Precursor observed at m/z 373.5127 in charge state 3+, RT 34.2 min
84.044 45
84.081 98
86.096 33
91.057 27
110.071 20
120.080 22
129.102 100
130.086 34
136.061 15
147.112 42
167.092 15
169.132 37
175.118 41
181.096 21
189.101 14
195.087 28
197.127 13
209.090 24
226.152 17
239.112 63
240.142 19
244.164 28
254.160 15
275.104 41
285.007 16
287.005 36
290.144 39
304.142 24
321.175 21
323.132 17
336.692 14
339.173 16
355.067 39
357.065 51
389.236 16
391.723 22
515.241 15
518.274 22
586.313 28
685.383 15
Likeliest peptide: THPVVS(ph)PSSK
Match probability: 98%
Modified residues: phosphorylation on S6 | Elemental formula: C45H76N13O18P | Calculated monoisotopic mass: 1117.5169 Da | Precursor error: -0.6 ppm | Bond coverage: 3 of 9 | Observed mass: 1117.516 Da | Order taken from the database: T1-H2, P3-P7
Ion assignments:
84.044 45 unassigned
84.081 98 K-NH3 immonium
86.096 33 unassigned
91.057 27 unassigned
110.071 20 H immonium
120.080 22 unassigned
129.102 100 y(1)-H2O
130.086 34 y(1)-NH3
136.061 15 unassigned
147.112 42 y(1)
167.092 15 unassigned
169.132 37 unassigned
175.118 41 unassigned
181.096 21 unassigned
189.101 14 unassigned
195.087 28 unassigned
197.127 13 unassigned
209.090 24 unassigned
226.152 17 unassigned
239.112 63 b(2)
240.142 19 unassigned
244.164 28 unassigned
254.160 15 unassigned
275.104 41 unassigned
285.007 16 unassigned
287.005 36 unassigned
290.144 39 unassigned
304.142 24 unassigned
321.175 21 y(3)
323.132 17 unassigned
336.692 14 unassigned
339.173 16 unassigned
355.067 39 unassigned
357.065 51 unassigned
389.236 16 unassigned
391.723 22 y(8)-H3PO4 2+
515.241 15 unassigned
518.274 22 unassigned
586.313 28 y(6)-H3PO4
685.383 15 y(7)-H3PO4

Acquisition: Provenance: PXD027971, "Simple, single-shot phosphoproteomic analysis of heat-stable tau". Species in the dataset: Macaca mulatta and Rattus norvegicus. The peptides result from digestion with trypsin. MS/MS acquired on Q Exactive.